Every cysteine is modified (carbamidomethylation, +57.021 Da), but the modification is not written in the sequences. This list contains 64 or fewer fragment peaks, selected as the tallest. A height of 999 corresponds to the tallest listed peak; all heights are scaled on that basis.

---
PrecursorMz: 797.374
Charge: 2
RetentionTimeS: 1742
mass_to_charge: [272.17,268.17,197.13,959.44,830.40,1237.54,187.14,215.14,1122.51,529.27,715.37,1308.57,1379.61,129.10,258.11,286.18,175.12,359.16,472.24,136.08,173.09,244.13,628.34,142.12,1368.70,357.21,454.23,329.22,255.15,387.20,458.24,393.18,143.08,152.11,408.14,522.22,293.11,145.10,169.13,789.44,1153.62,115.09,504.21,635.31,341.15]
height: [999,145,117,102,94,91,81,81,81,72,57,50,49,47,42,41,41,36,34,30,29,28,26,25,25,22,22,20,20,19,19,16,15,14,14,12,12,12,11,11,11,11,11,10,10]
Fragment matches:
* 175.12 = y1 +R
* 272.17 = y2 +P
* 387.20 = y3 +D
* 458.24 = y4 +A
* 529.27 = y5 +A
* 628.34 = y6 +V
* 715.37 = y7 +S
* 830.40 = y8 +D
* 959.44 = y9 +E
* 1122.51 = y10 +Y
* 1237.54 = y11 +D
* 1308.57 = y12 +A
* 1379.61 = y13 +A
* 215.14 = b2 +LT
* 286.18 = b3 +A
* 357.21 = b4 +A
* 472.24 = b5 +D
* 635.31 = b6 +Y
* 255.15 = y2-NH3
* 197.13 = b2-H2O
* 268.17 = b3-H2O
* 454.23 = b5-H2O
* 187.14 = a2
* 329.22 = a4
* 115.09 = int(AA-CO)
* 143.08 = int(AA)
* 145.10 = int(TA-CO)
* 173.09 = int(TA)
* 244.13 = int(TAA)
* 258.11 = int(AAD)
* 293.11 = int(YE)
* 359.16 = int(TAAD)
* 408.14 = int(DYE)
* 136.08 = imm Y
Putative IDs:
- LTAADYEDSVAADPR (confidence 99%)
Modified residues: none
Calculated mass: 1592.7318 Da
From protein: 2-methylcitrate dehydratase (GPY51_04925, A0A6L9JKL9)
Protein positions: 361-375
Taxon: Photorhabdus laumondii
Precursor neutral mass: 1592.733 Da
Order taken from the database: L1-T2

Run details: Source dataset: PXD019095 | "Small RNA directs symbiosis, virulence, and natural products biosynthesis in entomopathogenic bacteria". Organism: Photorhabdus laumondii. Proteolytic enzyme: trypsin. Measured on Q Exactive.